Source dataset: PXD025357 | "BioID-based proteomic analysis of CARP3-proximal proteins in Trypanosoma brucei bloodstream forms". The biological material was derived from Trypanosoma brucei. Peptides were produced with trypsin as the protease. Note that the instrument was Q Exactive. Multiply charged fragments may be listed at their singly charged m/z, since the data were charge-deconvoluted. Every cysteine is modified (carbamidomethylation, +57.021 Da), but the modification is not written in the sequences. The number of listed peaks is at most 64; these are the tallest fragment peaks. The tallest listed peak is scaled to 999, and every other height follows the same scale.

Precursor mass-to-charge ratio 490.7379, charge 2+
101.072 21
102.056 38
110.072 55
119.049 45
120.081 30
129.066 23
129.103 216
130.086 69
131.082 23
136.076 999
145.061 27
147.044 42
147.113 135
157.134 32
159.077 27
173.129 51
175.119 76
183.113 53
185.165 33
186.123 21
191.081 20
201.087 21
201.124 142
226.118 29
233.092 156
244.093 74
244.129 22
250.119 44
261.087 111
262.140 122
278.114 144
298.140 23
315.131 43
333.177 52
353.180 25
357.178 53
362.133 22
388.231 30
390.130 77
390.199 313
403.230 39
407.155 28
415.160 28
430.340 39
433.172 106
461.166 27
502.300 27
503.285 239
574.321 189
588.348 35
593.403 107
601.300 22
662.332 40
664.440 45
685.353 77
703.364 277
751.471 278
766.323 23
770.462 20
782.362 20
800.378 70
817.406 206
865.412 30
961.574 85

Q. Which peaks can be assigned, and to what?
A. 147.11 [y1 +K]; 262.14 [y2 +D]; 333.18 [y3 +A]; 390.20 [y4 +G]; 503.29 [y5 +L]; 574.32 [y6 +A]; 703.36 [y7 +E]; 817.41 [y8 +N]; 278.11 [b2 +YN]; 407.16 [b3 +E]; 129.10 [y1-H2O]; 130.09 [y1-NH3]; 244.13 [y2-H2O]; 685.35 [y7-H2O]; 800.38 [y8-NH3]; 261.09 [b2-NH3]; 390.13 [b3-NH3]; 461.17 [b4-NH3]; 250.12 [a2]; 101.07 [internal GA-CO]; 129.07 [internal GA]; 201.09 [internal EA]; 244.09 [internal NE]; 315.13 [internal NEA]; 357.18 [internal LGAD]; 102.06 [imm E]; 136.08 [imm Y]

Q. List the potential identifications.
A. YNEALGADK
Probability correct: 0.99